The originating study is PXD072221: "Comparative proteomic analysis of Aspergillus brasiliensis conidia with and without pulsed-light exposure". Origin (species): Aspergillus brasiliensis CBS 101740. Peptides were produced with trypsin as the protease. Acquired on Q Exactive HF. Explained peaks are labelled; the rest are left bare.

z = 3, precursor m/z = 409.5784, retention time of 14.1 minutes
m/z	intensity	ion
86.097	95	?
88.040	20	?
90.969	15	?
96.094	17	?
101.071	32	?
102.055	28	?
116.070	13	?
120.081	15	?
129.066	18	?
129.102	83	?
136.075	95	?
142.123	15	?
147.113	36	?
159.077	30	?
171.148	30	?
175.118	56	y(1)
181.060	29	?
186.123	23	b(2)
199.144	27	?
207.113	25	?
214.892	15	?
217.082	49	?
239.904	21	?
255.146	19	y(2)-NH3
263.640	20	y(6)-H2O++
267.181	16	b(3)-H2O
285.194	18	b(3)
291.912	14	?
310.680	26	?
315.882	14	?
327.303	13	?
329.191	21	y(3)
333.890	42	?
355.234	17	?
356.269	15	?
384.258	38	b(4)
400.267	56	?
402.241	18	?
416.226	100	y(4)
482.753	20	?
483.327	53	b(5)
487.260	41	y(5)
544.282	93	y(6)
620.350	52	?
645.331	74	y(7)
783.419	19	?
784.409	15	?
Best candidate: GKVVVVTGASGPR
Confidence: 99%
Formula: C53H95N17O16 | Precursor error: -0.7 ppm | Bond coverage: 10 of 12 | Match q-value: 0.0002